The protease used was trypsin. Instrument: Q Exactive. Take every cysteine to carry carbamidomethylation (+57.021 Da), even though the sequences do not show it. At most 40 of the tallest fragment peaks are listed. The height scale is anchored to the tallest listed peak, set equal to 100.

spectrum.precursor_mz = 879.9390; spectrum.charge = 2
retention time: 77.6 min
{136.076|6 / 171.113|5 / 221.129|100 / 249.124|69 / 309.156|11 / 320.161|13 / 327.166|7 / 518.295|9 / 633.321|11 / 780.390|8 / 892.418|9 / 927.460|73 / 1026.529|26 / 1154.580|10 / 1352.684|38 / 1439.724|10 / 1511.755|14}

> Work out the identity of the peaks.
m/z 221.129: a2
m/z 249.124: b2
m/z 309.156: int(PTQ-H2O)
m/z 320.161: b3
m/z 327.166: int(PTQ)
m/z 518.295: y5
m/z 633.321: y6
m/z 780.390: y7
m/z 927.460: y8
m/z 1026.529: y9
m/z 1154.580: y10
m/z 1352.684: y12
m/z 1439.724: y13

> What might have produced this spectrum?
1. TFASPTQVFFDSANVK 99%